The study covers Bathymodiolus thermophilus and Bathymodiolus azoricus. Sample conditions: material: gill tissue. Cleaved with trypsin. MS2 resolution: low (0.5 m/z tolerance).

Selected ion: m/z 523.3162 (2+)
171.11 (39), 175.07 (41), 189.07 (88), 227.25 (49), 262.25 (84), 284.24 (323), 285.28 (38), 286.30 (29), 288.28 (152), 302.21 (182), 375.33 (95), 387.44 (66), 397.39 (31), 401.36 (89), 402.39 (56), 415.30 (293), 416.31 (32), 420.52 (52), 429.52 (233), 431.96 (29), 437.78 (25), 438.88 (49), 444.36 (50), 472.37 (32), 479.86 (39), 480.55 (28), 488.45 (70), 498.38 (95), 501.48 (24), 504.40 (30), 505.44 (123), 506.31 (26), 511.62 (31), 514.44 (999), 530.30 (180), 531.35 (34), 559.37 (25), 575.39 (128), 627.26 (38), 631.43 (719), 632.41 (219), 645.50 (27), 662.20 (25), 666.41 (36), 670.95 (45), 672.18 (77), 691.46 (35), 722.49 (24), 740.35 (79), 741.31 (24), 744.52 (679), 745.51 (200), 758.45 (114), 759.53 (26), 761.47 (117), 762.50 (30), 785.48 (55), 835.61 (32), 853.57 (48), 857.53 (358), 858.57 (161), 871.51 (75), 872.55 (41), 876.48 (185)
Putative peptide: STIITELLR
Est. probability: 99%
Mods: none | Molecular formula: C46H84N12O15 | Precursor mass error: -0.1 ppm | Explained intensity: 74% | Bond coverage: 8 of 8 | Measured neutral mass: 1044.618 Da | Order not shown by the fragments: none
Fragment ions: 171.11 -> b2-H2O, 175.07 -> y1, 189.07 -> b2, 284.24 -> b3-H2O, 288.28 -> y2, 302.21 -> b3, 401.36 -> y3, 415.30 -> b4, 416.31 -> b4 13C, 429.52 -> y7 2+, 479.86 -> y8 2+, 498.38 -> b5-H2O, 514.44 -> parent-H2O 2+, 530.30 -> y4, 531.35 -> y4 13C, 631.43 -> y5, 632.41 -> y5 13C, 645.50 -> b6, 744.52 -> y6, 745.51 -> y6 13C, 758.45 -> b7, 759.53 -> b7 13C, 853.57 -> b8-H2O, 857.53 -> y7, 858.57 -> y7 13C, 871.51 -> b8, 872.55 -> b8 13C